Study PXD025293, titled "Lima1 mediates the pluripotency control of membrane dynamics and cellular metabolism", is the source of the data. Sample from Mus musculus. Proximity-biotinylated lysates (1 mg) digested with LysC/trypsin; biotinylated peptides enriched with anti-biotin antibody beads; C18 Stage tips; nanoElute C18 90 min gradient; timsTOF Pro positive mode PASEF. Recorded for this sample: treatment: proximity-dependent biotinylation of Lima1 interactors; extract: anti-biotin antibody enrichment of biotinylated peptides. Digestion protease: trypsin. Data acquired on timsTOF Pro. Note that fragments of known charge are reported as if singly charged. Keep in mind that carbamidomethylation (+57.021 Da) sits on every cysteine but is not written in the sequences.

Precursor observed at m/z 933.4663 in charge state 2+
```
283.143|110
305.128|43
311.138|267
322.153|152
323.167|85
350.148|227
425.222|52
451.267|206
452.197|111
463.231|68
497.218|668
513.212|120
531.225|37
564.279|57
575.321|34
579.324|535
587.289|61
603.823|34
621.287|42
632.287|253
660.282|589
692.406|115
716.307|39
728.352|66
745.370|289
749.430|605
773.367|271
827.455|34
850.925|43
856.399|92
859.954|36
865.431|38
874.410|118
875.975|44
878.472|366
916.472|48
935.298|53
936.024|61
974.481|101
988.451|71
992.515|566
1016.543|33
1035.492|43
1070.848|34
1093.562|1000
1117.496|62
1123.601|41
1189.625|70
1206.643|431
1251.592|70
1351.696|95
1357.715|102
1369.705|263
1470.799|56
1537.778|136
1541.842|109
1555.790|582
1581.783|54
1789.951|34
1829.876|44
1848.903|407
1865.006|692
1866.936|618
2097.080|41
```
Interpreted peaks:
- 451.267: y(3)
- 579.324: y(4)
- 692.406: y(5)
- 749.430: y(6)
- 878.472: y(7)
- 992.515: y(8)
- 1093.562: y(9)
- 1206.643: y(10)
- 603.823: y(10)^2
- 1369.705: y(11)
- 1555.790: y(12)
- 311.138: b(2)
- 497.218: b(3)
- 660.282: b(4)
- 773.367: b(5)
- 874.410: b(6)
- 988.451: b(7)
- 1117.496: b(8)
- 1189.625: y(10)-NH3
- 1351.696: y(11)-H2O
- 1537.778: y(12)-H2O
- 850.925: y(13)-H2O^2
- 856.399: b(6)-H2O
- 283.143: a(2)
- 632.287: a(4)
- 745.370: a(5)
- 322.153: internal YW-CO
- 350.148: internal YW
- 463.231: internal WYL
- 513.212: internal YWY
- 564.279: internal WYLT
Peptide call: FYWYLTNEGIQYLR (99%)
Formula: C91H124N20O23
Error: +1.7 ppm
Neutral mass: 1864.918 Da